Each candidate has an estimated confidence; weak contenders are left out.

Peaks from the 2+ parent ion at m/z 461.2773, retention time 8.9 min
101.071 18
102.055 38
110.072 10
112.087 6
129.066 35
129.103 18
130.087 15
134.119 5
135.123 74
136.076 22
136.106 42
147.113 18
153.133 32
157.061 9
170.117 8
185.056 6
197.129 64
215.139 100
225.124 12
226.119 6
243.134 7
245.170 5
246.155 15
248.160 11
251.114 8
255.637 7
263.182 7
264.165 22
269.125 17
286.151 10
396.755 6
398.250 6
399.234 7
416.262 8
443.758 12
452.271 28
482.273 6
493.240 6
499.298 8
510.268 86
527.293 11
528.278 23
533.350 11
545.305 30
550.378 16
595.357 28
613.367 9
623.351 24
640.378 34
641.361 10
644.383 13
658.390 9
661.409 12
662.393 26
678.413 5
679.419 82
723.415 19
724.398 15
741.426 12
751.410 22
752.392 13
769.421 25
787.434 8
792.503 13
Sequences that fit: {"K[Label:13C(6)]YTELQK[Label:13C(6)]": "probable", "ELQKYIK": "unlikely"}
The evidence is split between these peptides.
PTMs: a heavy SILAC label on K1 and a heavy SILAC label on K7
Calculated mass: 920.5370 Da
Matched intensity: 41%
Backbone bonds with an ion: 5 of 6
Protein: Outer kinetochore KNL1 complex subunit ZWINT (Zwint, Q9CQU5)
Position in protein: 133-139
Species: Mus musculus
Neutral mass: 920.540 Da
Peak annotations, taking the likeliest candidate:
153.133 y1
787.434 y6
399.234 b3
528.278 b4
641.361 b5
769.421 b6
135.123 y1-H2O
136.106 y1-NH3
263.182 y2-H2O
264.165 y2-NH3
510.268 b4-H2O
255.637 b4-H2O^2
623.351 b5-H2O
751.410 b6-H2O
752.392 b6-NH3
613.367 a5
741.426 a6
452.271 parent-H2O^2
101.071 immonium Q
102.055 immonium E
136.076 immonium Y

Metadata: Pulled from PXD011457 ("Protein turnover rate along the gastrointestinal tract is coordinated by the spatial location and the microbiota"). The sample originates from Mus musculus. The sample: treatment: germ-free. Digest: trypsin. Fragmentation technique: HCD.